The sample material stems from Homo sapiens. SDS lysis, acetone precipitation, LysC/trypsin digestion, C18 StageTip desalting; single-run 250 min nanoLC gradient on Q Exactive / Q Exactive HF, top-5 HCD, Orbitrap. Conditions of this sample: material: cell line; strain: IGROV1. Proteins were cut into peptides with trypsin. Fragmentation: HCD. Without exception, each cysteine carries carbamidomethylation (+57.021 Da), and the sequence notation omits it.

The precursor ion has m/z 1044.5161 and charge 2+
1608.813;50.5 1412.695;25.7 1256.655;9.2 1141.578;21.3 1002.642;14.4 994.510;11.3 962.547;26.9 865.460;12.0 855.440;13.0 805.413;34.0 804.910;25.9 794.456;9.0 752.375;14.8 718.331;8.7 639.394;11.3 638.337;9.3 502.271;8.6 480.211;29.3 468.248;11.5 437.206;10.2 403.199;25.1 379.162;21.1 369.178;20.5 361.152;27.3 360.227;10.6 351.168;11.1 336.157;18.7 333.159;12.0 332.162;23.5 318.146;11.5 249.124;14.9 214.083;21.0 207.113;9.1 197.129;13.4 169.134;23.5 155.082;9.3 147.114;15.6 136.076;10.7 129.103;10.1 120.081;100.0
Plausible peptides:
1. [Carbamyl]-TSFTPVGDVFELNFMNVK: confident, 99%
Modifications: carbamylation on the N-terminus
Theoretical neutral mass: 2087.0034 Da
Matched intensity: 75%
Bond coverage: 10 of 17
Ions assigned:
1608.813;50.5[y14] 1412.695;25.7[y12] 1256.655;9.2[?] 1141.578;21.3[y9] 1002.642;14.4[?] 994.510;11.3[y8] 962.547;26.9[?] 865.460;12.0[y7] 855.440;13.0[y15 2+] 805.413;34.0[y14 2+ 13C] 804.910;25.9[y14 2+] 794.456;9.0[?] 752.375;14.8[y6] 718.331;8.7[?] 639.394;11.3[?] 638.337;9.3[y5] 502.271;8.6[?] 480.211;29.3[b4] 468.248;11.5[internal-PVGDV] 437.206;10.2[?] 403.199;25.1[?] 379.162;21.1[b3] 369.178;20.5[internal-PVGD] 361.152;27.3[b3-H2O] 360.227;10.6[y3] 351.168;11.1[a3] 336.157;18.7[internal-SFT] 333.159;12.0[?] 332.162;23.5[?] 318.146;11.5[internal-SFT-H2O] 249.124;14.9[internal-FT] 214.083;21.0[b2-H2O] 207.113;9.1[?] 197.129;13.4[internal-PV] 169.134;23.5[internal-PV-CO] 155.082;9.3[?] 147.114;15.6[y1] 136.076;10.7[?] 129.103;10.1[y1-H2O] 120.081;100.0[imm. F]